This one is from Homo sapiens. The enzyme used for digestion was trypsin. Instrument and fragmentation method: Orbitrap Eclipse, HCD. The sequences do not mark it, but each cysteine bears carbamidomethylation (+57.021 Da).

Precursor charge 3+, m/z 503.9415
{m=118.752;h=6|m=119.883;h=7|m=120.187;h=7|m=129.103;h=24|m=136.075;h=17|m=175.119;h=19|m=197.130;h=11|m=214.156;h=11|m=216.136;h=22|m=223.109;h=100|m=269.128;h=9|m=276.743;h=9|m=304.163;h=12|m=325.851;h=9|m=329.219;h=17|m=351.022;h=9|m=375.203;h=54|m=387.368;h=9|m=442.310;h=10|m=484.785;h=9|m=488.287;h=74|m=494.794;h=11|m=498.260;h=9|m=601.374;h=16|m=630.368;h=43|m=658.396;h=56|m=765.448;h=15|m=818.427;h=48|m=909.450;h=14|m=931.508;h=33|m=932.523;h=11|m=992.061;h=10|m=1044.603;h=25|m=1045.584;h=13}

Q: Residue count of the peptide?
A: The peptide is 13 residues long.

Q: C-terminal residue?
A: That is arginine (R).

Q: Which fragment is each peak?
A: 136.075 [immonium Y]; 175.119 [y1]; 216.136 [SK internal]; 223.109 [a2]; 304.163 [y2]; 329.219 [SKL internal]; 375.203 [y3]; 488.287 [y4]; 601.374 [y5]; 630.368 [y11 2+]; 658.396 [y6]; 818.427 [y7]; 909.450 [b8]; 931.508 [y8]; 1044.603 [y9]

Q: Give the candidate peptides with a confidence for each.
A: SYSKLLCGLLAER (99%)

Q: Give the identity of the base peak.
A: Ion: a2. m/z: 223.109. Corresponds to the first 2 residues (SY), charge 1+, minus CO.

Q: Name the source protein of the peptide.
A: Macrophage migration inhibitory factor (MIF, P14174), residues 75 to 87.

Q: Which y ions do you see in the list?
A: y1, y2, y3, y4, y5, y6, y7, y8, y9 and y11.